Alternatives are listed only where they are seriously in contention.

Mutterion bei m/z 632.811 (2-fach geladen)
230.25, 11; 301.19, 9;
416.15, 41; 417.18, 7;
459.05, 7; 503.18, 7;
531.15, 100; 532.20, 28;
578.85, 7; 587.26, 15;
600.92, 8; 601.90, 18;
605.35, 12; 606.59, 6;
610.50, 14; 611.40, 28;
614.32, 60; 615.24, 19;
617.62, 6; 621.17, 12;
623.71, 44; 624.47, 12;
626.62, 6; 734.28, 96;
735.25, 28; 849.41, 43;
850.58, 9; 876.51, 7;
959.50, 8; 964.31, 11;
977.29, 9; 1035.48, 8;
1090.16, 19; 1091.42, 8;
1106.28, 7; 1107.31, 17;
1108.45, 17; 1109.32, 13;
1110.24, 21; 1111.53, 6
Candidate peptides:
#1 [TMT6plex]-ADDAC[Carbamidomethyl]GGTLR	99%
Chemical formula: C47[13C]4H86N15[15N]O19S
Explained intensity: 53%
Cleavages seen: 4 of 9
Precursor neutral mass: 1263.607 Da
Interpreted peaks:
734.28,y7
849.41,y8
964.31,y9
301.19,b1
416.15,b2
531.15,b3
977.29,b8
623.71,prec-H2O 2+
417.18,b2 M+1
532.20,b3 M+1
735.25,y7 M+1
850.58,y8 M+1

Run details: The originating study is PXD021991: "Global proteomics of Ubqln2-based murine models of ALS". The study covers Homo sapiens and Mus musculus. Experimental condition: material: hippocampus; tmt channels: Ubqln2 knockout and wild type littermates mixed; method: TMT10-plex SPS-MS3, Orbitrap Fusion; fraction: 5. The peptides result from digestion with trypsin. Fragmentation: CID. Fragment m/z values are accurate only to about 0.5.